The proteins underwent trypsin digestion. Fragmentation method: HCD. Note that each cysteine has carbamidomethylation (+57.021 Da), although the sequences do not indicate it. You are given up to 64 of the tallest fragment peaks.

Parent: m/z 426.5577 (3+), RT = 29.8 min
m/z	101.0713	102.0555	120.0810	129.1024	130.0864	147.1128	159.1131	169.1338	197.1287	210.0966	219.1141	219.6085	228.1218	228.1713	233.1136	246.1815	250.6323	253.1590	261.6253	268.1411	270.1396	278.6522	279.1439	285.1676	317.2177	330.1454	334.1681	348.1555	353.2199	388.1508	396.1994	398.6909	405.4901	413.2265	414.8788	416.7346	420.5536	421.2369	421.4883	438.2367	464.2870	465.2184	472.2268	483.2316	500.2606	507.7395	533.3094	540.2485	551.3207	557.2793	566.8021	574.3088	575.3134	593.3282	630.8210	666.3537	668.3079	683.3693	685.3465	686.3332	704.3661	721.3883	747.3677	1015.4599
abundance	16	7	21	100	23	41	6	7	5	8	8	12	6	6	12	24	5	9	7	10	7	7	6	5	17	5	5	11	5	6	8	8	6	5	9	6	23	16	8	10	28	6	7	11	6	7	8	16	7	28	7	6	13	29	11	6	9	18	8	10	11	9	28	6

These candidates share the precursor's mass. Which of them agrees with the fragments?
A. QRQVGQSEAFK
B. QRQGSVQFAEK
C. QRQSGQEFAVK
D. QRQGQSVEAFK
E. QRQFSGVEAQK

Choice C (QRQSGQEFAVK). Match counts for b and y ions: 4 for A, 7 for B, 13 for C, 6 for D and 5 for E.

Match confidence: firm
Fragment ions: 147.1128 = y_1; 246.1815 = y_2; 317.2177 = y_3; 159.1131 = y_3(2+); 464.2870 = y_4; 593.3282 = y_5; 721.3883 = y_6; 285.1676 = b_2; 413.2265 = b_3; 500.2606 = b_4; 250.6323 = b_4(2+); 557.2793 = b_5; 279.1439 = b_5(2+); 129.1024 = y_1-H2O; 130.0864 = y_1-NH3; 228.1713 = y_2-H2O; 704.3661 = y_6-NH3; 268.1411 = b_2-NH3; 396.1994 = b_3-NH3; 483.2316 = b_4-NH3; 540.2485 = b_5-NH3; 270.1396 = b_5-H2O(2+); 668.3079 = b_6-NH3; 334.1681 = b_6-H2O(2+); 398.6909 = b_7-H2O(2+); 472.2268 = b_8-H2O(2+); 1015.4599 = b_9-NH3; 507.7395 = b_9-H2O(2+); 101.0713 = a_1; 420.5536 = parent-H2O(3+); 219.1141 = internal FA; 330.1454 = internal EFA-H2O; 348.1555 = internal EFA; 102.0555 = imm. E; 120.0810 = imm. F